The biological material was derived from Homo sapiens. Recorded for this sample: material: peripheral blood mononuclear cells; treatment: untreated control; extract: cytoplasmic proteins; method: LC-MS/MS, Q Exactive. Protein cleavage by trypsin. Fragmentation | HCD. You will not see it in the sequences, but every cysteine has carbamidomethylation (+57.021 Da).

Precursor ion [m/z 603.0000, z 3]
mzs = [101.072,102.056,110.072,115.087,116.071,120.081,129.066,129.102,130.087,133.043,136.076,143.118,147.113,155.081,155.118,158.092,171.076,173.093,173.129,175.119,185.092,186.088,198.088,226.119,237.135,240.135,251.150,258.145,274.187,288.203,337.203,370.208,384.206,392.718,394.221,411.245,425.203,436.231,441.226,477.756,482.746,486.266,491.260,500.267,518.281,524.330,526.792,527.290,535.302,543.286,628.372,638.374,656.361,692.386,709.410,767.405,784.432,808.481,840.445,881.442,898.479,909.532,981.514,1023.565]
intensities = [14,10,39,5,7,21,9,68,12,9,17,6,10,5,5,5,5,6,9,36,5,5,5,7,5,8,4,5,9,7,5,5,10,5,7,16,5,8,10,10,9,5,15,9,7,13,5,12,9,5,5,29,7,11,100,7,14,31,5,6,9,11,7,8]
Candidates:
- KERELQNTVANLHVR (99%)
Calculated mass: 1805.9860 Da
Precursor error: -4.3 ppm
Bond coverage: 12 of 14
Precursor neutral mass: 1805.978 Da
Order taken from the database: K1-E2, R3-E4
Peak annotations: {"709.41": "y6", "110.07": "imm(H)", "175.12": "y1", "808.48": "y7", "638.37": "y5", "411.25": "y3", "491.26": "b8-H2O^2", "101.07": "imm(Q)", "784.43": "b6", "524.33": "y4", "527.29": "internal RELQ", "692.39": "y6-NH3", "909.53": "y8", "102.06": "imm(E)", "441.23": "b7-NH3^2", "384.21": "b6-NH3^2", "500.27": "b8^2", "274.19": "y2", "898.48": "b7", "1023.57": "y9", "436.23": "internal ANLH", "240.14": "b2-H2O", "656.36": "b5", "394.22": "y3-NH3", "767.41": "b13^2", "981.51": "b8-H2O", "881.44": "b7-NH3", "237.14": "internal HV", "543.29": "b4", "392.72": "b6^2", "158.09": "y1-NH3", "258.15": "b2", "186.09": "internal AN", "251.15": "internal LH"}